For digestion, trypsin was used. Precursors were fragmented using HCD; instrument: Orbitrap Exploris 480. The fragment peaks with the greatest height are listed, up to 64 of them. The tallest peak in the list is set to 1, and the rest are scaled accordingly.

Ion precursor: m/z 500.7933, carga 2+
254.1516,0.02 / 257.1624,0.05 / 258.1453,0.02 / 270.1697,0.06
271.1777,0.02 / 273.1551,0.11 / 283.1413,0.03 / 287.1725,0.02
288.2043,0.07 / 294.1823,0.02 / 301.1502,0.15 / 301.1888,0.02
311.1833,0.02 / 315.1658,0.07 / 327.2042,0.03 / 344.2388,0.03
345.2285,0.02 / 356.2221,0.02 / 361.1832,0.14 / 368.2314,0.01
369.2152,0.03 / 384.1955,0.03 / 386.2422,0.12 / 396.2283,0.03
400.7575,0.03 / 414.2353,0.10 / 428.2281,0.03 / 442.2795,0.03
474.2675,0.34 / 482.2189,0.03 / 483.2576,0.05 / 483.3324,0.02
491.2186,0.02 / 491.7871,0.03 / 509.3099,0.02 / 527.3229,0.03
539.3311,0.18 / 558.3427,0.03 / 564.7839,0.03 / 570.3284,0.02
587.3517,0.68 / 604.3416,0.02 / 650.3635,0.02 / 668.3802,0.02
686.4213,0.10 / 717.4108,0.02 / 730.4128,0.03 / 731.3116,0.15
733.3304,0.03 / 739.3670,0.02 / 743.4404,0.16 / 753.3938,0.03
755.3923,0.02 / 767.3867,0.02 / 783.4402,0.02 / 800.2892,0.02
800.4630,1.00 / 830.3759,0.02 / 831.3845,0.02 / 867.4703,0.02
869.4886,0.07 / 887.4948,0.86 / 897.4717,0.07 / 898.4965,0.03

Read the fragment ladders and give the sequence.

Precursor neutral mass is 999.572 Da (m/z 500.7933, charge state 2+).

For the y series, read from the C-terminus and start from water plus a proton (19.018):
y(n) 361.1832: +342.1654 = a gap that could be R + W
y(n) 474.2675: +113.0843 = L/I
y(n) 587.3517: +113.0842 = L/I
y(n) 686.4213: +99.0696 = V
y(n) 743.4404: +57.0191 = G
y(n) 800.4630: +57.0226 = G
y(n) 887.4948: +87.0318 = S
From the last y ion to the intact peptide (MH+): 113.08 = L/I

b ladder, starting at 1.007 for a proton, read from the N-terminus:
b(n) 258.1453: +257.1380 = a gap that could be E + K, or R + T
b(n) 315.1658: +57.0205 = G
b(n) 414.2353: +99.0695 = V
b(n) 527.3229: +113.0876 = L/I

Reading, N- to C-terminus: LSGGVLL[342.1654] (unresolved stretches are given as masses). Mass does not tell L from I, so L stands for either.

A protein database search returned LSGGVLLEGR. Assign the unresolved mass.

- EGR: calculated 342.165, observed 342.1654
Total: 999.571 Da calculated, 999.572 Da from the precursor.

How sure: 0.99
Fragment ions:
361.18,y3
474.27,y4
587.35,y5
294.18,y5^2
686.42,y6
743.44,y7
800.46,y8
887.49,y9
258.15,b3
315.17,b4
414.24,b5
527.32,b6
570.33,y5-NH3
783.44,y8-NH3
869.49,y9-H2O
396.23,b5-H2O
509.31,b6-H2O
287.17,a4
386.24,a5
491.79,p-H2O^2
301.15,int(SGGV)
327.20,int(GGVL)